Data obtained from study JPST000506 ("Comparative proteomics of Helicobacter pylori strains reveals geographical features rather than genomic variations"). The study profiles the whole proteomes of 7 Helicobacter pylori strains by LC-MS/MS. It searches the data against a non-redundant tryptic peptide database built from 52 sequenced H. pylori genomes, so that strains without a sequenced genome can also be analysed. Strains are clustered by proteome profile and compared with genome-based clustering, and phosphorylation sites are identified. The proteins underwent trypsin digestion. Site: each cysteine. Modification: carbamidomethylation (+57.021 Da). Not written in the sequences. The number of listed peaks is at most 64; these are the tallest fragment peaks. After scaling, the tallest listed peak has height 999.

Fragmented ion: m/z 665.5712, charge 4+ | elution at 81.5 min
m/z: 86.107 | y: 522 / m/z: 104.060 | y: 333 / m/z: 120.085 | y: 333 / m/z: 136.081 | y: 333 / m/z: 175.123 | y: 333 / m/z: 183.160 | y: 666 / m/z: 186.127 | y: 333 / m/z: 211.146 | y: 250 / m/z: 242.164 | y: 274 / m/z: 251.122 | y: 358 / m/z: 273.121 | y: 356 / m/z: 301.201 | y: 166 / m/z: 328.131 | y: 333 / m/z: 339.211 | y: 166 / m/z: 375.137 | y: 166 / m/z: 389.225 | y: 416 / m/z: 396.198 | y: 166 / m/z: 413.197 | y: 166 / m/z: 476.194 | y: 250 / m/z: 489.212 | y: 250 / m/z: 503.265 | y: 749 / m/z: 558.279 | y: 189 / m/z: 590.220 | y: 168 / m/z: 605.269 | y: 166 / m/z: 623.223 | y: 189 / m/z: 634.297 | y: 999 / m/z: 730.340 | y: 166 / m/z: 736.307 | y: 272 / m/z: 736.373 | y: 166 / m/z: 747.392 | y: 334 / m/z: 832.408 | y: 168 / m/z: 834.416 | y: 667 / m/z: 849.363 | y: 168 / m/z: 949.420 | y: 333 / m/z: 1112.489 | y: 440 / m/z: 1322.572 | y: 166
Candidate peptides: {"ITNEM[+15.9949]FIQMTQPIFDSLMNVDR": "25%", "ITNEMFIQMTQPIYDSLMNVDR": "20%", "ITNEM[+15.9949]FIQMTKPIFDSLMNVDR": "10%"}
Measured neutral mass: 2658.256 Da
Fragment matches for the leading candidate: 120.085 (F immonium) | 175.123 (y1) | 273.121 (y2-NH3) | 389.225 (y3) | 503.265 (y4) | 605.269 (b5) | 634.297 (y5) | 747.392 (y6) | 834.416 (y7)